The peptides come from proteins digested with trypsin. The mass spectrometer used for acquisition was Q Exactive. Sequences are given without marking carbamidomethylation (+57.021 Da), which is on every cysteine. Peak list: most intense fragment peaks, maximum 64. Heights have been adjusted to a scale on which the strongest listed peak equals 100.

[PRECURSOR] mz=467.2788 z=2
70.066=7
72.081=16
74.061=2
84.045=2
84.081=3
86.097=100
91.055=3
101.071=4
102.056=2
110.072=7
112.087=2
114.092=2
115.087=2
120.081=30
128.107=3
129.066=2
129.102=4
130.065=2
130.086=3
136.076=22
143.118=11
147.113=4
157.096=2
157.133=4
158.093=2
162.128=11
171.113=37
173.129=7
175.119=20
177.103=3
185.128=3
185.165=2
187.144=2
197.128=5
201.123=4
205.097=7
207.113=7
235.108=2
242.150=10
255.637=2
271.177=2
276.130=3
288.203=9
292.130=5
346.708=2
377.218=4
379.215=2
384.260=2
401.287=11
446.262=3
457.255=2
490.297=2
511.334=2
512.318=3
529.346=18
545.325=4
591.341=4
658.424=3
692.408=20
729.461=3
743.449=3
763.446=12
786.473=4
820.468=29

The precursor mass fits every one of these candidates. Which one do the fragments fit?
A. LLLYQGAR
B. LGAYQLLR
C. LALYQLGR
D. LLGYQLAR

Choice B, LGAYQLLR. The matched b and y ions number 2 for A, 10 for B, 3 for C and 2 for D.

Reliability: 99%
Explained peaks:
m/z 86.10: immonium L/I
m/z 171.11: b2
m/z 820.47: y7
m/z 136.08: immonium Y
m/z 692.41: y5
m/z 175.12: y1
m/z 529.35: y4
m/z 763.45: y6
m/z 143.12: a2
m/z 401.29: y3
m/z 242.15: b3
m/z 288.20: y2
m/z 207.11: internal-AY-28
m/z 292.13: internal-YQ
m/z 101.07: immonium Q
m/z 512.32: y4-17
m/z 346.71: y5^2
m/z 84.05: immonium Q-17
m/z 235.11: internal-AY
m/z 384.26: y3-17
m/z 112.09: immonium R-17
m/z 129.07: internal-GA
m/z 271.18: y2-17
m/z 158.09: y1-17
m/z 511.33: y4-18